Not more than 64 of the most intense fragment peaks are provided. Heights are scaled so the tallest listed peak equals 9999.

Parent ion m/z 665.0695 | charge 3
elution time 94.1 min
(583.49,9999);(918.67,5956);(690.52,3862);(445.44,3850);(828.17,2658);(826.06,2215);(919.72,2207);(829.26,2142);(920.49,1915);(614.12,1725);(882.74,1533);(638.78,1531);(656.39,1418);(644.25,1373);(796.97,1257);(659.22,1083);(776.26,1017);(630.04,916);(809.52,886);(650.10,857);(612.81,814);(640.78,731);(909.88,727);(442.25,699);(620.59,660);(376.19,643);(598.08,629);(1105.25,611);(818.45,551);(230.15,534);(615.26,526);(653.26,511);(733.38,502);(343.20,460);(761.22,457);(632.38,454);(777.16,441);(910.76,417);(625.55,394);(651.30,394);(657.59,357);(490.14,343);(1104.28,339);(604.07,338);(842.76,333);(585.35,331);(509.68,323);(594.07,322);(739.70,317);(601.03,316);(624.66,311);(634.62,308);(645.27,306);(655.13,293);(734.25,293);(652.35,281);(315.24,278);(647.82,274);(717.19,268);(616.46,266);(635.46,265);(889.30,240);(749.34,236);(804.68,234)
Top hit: (tmt)-LVGDVDFEGVK(tmt)K(tmt) [confident]
Modifications: a TMT 6/10/11-plex tag on the N-terminus, a TMT 6/10/11-plex tag on K11 and a TMT 6/10/11-plex tag on K12
Formula: C83[13C]12H156N17[15N]3O25
Error: +0.1 ppm
Cleavages seen: 8 of 11
Source protein: Bifunctional methylenetetrahydrofolate dehydrogenase/cyclohydrolase, mitochondrial (Mthfd2, P18155)
Protein positions: 289-300
Observed mass: 1992.187 Da
Order not shown by the fragments: G3-D4, F7-E8, G9-V10
Matched peaks:
m/z 343.20: b1
m/z 376.19: y1
m/z 442.25: b2
m/z 445.44: y4 2+
m/z 583.49: y6 2+
m/z 614.12: b4
m/z 615.26: b4 isotope
m/z 640.78: y7 2+
m/z 659.22: parent-H2O 3+
m/z 690.52: y8 2+
m/z 733.38: y2
m/z 734.25: y2 isotope
m/z 776.26: y10 2+
m/z 809.52: b11 2+
m/z 826.06: y11 2+
m/z 828.17: b6
m/z 889.30: y4
m/z 1104.28: b8

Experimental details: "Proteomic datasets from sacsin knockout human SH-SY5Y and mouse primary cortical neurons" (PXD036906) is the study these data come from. Sample organism: Mus musculus. Protease for the digest: trypsin. Fragmentation technique: CID. Fragments were measured at unit resolution, so match them within 0.5 m/z.